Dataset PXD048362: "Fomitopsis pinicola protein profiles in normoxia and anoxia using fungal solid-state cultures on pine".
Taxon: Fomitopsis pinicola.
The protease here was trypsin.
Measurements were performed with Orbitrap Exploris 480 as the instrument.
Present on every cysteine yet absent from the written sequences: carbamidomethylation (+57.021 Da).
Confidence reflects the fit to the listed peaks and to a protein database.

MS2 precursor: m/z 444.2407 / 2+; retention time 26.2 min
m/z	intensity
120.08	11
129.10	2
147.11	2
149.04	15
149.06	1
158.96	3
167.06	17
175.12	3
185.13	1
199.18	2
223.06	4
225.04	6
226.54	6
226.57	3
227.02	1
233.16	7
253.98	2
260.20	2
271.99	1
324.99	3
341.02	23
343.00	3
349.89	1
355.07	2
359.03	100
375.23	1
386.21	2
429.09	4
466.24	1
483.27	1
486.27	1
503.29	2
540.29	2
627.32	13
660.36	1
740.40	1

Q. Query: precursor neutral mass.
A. M = (m/z − 1.00728) × 2 = 886.467 Da.

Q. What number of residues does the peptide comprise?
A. Its length is 9 residues.

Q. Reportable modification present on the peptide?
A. Negative.

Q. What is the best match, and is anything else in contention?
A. FLSGPPGGR, secure

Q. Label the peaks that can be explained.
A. y7 627.32; F immonium 120.08; a2 233.16; y1 175.12; y6 540.29; y4 386.21; y5 483.27; y5-17 466.24; y8 740.40

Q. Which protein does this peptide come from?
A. HCP-like protein (DAEQUDRAFT_705446, A0A165SQB5, Daedalea quercina), residues 272 to 280 (other genes whose proteins hold it: 1).

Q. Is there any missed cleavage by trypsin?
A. None.

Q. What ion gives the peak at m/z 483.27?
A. The annotation at m/z 483.27 is y5, which stands for the last 5 residues (PPGGR), charge 1+.